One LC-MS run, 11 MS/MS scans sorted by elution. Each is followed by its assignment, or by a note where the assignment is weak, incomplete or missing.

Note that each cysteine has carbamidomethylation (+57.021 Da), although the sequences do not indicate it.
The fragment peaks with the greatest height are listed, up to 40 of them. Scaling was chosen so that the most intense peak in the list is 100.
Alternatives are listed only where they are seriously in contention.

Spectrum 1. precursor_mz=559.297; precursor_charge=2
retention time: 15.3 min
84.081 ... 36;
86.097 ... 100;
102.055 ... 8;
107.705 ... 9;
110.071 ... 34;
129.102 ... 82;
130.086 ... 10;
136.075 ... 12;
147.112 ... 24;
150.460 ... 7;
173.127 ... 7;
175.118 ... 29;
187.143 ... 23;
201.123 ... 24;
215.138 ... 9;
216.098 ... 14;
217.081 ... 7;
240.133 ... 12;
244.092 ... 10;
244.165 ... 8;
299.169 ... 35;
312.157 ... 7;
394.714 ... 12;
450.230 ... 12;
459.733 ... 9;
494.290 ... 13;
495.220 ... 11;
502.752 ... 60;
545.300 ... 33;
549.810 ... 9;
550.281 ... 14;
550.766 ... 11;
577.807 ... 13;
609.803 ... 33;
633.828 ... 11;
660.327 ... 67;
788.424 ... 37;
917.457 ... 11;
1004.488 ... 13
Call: ISEKDAAVER
Certainty: probable, 95%
Competing matches: n/a
Monoisotopic mass: 1116.5775 Da
Backbone bonds with an ion: 6 of 9
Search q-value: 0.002
Measured neutral mass: 1116.579 Da
Residues whose order the peaks leave open: A6-E9
Peak annotations:
* 84.081 = K-NH3 immonium
* 86.097 = L/I immonium
* 102.055 = E immonium
* 173.127 = a2
* 175.118 = y1
* 201.123 = b2
* 217.081 = internal-SE
* 312.157 = b3-H2O
* 394.714 = y7++
* 450.230 = y8-H2O++
* 502.752 = y9++
* 545.300 = y5
* 550.281 = parent-H2O++
* 660.327 = y6
* 788.424 = y7
* 917.457 = y8
* 1004.488 = y9

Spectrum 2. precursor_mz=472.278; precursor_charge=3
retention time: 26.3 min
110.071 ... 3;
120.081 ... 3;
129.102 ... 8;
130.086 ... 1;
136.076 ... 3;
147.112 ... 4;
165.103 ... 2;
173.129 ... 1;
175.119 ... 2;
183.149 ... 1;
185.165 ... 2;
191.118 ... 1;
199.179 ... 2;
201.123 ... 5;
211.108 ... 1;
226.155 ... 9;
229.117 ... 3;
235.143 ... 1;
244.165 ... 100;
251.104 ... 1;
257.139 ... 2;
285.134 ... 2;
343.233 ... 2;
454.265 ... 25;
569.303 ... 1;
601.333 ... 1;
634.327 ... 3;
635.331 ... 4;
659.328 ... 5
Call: none found
Measured neutral mass: 1413.812 Da

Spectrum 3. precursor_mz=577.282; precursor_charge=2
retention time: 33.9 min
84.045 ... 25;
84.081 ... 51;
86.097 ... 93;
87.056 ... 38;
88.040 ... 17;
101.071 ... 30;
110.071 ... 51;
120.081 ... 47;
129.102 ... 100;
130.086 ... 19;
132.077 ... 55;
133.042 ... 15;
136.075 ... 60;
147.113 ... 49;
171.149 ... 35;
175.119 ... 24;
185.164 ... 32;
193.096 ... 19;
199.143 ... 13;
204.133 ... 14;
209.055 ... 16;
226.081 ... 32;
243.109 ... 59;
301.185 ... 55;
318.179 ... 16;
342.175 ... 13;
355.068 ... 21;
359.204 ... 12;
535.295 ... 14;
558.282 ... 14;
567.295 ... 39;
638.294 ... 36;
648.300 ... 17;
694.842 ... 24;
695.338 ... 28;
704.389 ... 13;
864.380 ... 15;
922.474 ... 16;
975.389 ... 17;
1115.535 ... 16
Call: not identified
Measured neutral mass: 1152.549 Da

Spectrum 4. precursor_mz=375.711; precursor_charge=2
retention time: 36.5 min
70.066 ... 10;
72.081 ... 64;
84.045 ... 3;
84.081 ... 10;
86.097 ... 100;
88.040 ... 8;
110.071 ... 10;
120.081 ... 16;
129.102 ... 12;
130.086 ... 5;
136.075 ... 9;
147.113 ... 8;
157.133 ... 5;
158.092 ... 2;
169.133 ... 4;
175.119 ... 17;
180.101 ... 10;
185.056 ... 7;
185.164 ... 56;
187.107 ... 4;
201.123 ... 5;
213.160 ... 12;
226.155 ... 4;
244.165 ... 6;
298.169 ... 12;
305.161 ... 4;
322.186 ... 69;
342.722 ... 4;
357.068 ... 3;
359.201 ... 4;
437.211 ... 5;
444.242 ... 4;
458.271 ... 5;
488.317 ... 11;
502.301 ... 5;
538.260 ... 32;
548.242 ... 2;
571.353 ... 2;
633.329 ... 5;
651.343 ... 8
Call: unassigned
Measured neutral mass: 749.407 Da

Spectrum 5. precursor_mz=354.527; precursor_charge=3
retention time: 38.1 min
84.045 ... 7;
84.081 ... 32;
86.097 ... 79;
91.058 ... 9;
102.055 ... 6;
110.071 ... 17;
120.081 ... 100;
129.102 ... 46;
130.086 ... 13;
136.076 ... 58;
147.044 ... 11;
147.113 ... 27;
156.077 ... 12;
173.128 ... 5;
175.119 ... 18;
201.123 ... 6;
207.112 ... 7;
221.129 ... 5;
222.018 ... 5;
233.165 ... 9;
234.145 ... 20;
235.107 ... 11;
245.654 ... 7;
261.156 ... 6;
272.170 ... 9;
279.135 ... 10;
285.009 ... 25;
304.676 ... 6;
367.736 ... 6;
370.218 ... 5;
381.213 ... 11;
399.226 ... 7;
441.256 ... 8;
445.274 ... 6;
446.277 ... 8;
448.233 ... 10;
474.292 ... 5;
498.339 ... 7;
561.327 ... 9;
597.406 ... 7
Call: FKEIYFSK
Certainty: possible, 55%
Competing matches: none of these, possible, 45%
Measured neutral mass: 1060.559 Da
Peak annotations:
* 84.045 = E-H2O immonium
* 84.081 = K-NH3 immonium
* 86.097 = L/I immonium
* 102.055 = E immonium
* 120.081 = F immonium
* 129.102 = y1-H2O
* 130.086 = y1-NH3
* 136.076 = Y immonium
* 147.113 = y1
* 207.112 = internal-FS-CO
* 234.145 = y2
* 235.107 = internal-FS
* 381.213 = y3

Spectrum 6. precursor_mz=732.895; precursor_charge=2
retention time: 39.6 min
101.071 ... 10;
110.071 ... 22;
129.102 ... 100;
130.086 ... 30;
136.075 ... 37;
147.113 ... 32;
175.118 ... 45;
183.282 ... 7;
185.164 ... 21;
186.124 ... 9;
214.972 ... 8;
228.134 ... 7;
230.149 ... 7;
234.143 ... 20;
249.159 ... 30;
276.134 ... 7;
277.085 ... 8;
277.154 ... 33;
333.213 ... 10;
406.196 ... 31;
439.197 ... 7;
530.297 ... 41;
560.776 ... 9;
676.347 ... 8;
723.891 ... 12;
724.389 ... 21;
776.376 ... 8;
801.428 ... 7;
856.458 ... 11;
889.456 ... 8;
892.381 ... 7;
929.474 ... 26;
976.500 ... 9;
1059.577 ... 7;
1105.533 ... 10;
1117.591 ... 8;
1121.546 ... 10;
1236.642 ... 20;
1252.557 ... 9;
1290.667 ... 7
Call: unknown
Measured neutral mass: 1463.775 Da

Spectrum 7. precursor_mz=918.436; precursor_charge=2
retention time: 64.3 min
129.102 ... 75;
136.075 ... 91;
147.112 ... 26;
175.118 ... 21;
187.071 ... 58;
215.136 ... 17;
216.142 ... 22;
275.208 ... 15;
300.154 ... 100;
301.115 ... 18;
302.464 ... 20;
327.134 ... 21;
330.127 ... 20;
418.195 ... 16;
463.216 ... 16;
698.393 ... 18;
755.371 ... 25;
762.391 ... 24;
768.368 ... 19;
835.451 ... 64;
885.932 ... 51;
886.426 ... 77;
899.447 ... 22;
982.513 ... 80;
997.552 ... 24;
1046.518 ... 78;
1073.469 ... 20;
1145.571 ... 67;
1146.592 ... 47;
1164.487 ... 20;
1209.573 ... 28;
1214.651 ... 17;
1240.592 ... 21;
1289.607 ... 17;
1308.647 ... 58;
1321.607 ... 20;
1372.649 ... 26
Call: no peptide assigned
Measured neutral mass: 1834.857 Da
Some peaks fit a peptide that may have been co-isolated: GELYYYFHQQLM(ox)AR/2 at m/z 917.93, with y1 175.118, b2 187.071, b3 300.154, b4 463.216, y6 762.391, y7 899.447, y8 1046.518, b8 1073.469, y10 1372.649

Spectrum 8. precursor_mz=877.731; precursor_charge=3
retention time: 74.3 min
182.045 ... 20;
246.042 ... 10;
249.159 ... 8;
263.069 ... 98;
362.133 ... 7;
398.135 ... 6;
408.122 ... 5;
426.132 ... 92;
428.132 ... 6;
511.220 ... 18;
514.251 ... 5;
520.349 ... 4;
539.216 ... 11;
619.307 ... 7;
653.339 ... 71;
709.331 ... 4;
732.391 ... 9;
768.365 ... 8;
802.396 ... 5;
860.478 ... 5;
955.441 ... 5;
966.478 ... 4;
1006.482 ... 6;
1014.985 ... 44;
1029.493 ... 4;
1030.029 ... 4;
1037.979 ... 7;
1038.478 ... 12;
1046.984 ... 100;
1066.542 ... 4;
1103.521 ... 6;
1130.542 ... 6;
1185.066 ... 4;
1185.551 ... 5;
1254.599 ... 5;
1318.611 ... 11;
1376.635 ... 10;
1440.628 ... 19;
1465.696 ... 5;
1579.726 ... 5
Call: DM(ox)YIPSSLENFSTSM(ox)KDPAFYR
Certainty: probable, 90%
Competing matches: n/a
Monoisotopic mass: 2630.1669 Da
Backbone bonds with an ion: 9 of 21
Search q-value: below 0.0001
Source protein: Uncharacterized protein (A0A7M7TCF4)
Measured neutral mass: 2630.171 Da
Residues whose order the peaks leave open: D1-M2, P5-E9, S12-T13, S14-K16, P18-R22
Peak annotations:
* 263.069 = b2
* 362.133 = b3-CH4SO
* 398.135 = a3
* 408.122 = b3-H2O
* 426.132 = b3
* 511.220 = a4
* 514.251 = internal-PSSLE
* 539.216 = b4
* 653.339 = y5
* 768.365 = y6
* 1014.985 = y18-CH4SO++
* 1037.979 = y18-H2O++
* 1038.478 = y18-NH3++
* 1046.984 = y18++
* 1103.521 = y19++
* 1130.542 = y9
* 1185.066 = y20++
* 1318.611 = y11
* 1465.696 = y12
* 1579.726 = y13

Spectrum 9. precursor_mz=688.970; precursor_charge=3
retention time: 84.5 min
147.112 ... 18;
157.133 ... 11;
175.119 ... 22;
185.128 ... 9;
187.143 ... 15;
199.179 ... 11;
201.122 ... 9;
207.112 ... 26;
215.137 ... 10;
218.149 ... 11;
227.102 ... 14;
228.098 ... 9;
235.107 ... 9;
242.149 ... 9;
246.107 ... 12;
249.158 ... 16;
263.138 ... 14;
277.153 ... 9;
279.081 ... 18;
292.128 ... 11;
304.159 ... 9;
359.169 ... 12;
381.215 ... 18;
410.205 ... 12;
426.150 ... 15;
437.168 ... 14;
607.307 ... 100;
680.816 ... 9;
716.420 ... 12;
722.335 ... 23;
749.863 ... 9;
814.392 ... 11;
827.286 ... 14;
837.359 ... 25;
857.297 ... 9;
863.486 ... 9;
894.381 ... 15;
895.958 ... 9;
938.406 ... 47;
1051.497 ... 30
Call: not identified
Measured neutral mass: 2063.888 Da

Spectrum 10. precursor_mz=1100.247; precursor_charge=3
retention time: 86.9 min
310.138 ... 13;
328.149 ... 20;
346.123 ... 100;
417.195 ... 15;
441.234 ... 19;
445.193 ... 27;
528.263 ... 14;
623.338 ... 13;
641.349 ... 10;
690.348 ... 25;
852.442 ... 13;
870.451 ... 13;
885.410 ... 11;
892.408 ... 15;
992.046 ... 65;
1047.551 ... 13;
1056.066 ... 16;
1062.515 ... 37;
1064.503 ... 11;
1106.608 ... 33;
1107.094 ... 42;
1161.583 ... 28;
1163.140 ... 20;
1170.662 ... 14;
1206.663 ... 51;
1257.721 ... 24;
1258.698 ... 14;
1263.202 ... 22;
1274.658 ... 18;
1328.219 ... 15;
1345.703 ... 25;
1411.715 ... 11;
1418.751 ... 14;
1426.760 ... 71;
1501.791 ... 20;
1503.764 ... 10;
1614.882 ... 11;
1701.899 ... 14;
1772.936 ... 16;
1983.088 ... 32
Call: unassigned
Measured neutral mass: 3297.719 Da

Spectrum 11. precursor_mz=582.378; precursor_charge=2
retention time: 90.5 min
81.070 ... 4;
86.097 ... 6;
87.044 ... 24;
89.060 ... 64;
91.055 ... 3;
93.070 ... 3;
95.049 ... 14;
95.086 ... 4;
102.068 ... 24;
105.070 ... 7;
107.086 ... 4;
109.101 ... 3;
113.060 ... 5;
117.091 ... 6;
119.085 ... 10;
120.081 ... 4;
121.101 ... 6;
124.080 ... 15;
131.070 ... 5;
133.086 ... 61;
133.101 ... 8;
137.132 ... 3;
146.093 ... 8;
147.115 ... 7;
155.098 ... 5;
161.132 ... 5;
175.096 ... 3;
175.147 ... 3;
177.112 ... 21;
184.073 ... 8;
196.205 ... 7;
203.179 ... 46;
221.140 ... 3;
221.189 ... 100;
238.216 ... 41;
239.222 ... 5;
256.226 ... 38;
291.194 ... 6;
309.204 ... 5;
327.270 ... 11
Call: unidentified
Measured neutral mass: 1162.741 Da

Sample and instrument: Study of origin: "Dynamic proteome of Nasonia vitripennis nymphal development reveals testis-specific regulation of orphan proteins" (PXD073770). Organism: Nasonia vitripennis. Proteomic profiling of heads, legs and testes of Nasonia vitripennis males across four successive pupal stages (white, red-eyed white, bicolor, black nymph), with a focus on testis differentiation. Each tissue and stage was sampled as three independent pools of 64 wasps. Digested with trypsin. Mass spectrometer: Q Exactive HF.